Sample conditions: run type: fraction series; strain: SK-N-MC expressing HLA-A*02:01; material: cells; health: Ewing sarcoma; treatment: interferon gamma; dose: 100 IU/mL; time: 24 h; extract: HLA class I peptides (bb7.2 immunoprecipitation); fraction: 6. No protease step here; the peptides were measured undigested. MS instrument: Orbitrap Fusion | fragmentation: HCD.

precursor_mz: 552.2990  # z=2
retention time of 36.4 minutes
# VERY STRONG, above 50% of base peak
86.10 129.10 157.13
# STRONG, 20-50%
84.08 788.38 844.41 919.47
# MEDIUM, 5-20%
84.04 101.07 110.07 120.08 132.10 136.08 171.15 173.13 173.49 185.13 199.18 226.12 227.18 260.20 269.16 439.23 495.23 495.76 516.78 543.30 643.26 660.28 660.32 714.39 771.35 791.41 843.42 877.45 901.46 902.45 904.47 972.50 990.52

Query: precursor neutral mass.
The neutral mass is 1102.583 Da, from (m/z − 1.00728) × 2.

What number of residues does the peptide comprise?
Peptide length = 9 residues.

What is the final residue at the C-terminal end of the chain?
Leucine or isoleucine, symbol L/I.

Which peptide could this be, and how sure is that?
ALQERMDKL - secure

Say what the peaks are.
L/I immonium: 86.10
a2: 157.13
K-NH3 immonium: 84.08
y7: 919.47
b7: 844.41
Q immonium: 101.07
y6: 791.41
b2: 185.13
parent-H2O²⁺: 543.30
y2: 260.20
y1: 132.10
y7-NH3: 902.45
E-H2O immonium: 84.04
y8²⁺: 516.78
b8: 972.50
y7-H2O: 901.46

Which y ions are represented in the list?
y1, y2, y6, y7 and y8.

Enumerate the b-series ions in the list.
b2, b7 and b8.

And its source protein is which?
FIGNL1-interacting regulator of recombination and mitosis (FIRRM, Q9NSG2), residues 837 to 845.

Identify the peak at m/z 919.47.
Ion y7 is the peak at m/z 919.47: the last 7 residues (QERMDKL), charge 1+.